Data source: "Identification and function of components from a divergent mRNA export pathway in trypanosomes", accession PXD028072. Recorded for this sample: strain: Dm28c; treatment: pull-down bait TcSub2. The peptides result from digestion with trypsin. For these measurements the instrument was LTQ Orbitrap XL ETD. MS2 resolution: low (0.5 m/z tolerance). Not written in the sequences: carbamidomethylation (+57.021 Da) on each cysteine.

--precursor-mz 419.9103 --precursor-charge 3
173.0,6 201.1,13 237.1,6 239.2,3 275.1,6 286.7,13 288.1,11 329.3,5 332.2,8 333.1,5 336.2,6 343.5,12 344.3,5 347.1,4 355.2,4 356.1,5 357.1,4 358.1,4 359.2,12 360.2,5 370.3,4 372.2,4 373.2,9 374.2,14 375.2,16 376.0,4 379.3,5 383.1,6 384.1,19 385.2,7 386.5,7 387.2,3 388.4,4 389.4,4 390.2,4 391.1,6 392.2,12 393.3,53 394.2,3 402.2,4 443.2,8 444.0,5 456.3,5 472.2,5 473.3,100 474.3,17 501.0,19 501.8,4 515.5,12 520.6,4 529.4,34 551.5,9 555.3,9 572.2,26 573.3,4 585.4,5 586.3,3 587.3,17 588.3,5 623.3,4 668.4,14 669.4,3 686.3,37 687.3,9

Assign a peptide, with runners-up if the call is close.
TVTAVDVVNALR, confident

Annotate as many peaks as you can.
288.1 y2
359.2 y3
473.3 y4
572.2 y5
286.7 y5^2
336.2 y6^2
443.2 y8^2
529.4 y10^2
201.1 b2
373.2 b4
472.2 b5
587.3 b6
686.3 b7
343.5 b7^2
393.3 b8^2
555.3 y5-NH3
668.4 b7-H2O
384.1 b8-H2O^2
474.3 y4 13C
573.3 y5 13C
588.3 b6 13C
669.4 b7-H2O 13C
687.3 b7 13C

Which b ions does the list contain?
b2, b4, b5, b6, b7 and b8.

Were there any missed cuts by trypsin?
The peptide contains none.

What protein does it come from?
Histone H4 (TCDM_13771, V5BAE8), residues 79 to 90.

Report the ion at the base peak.
That peak, m/z 473.3, is y4: the last 4 residues (NALR), charge 1+.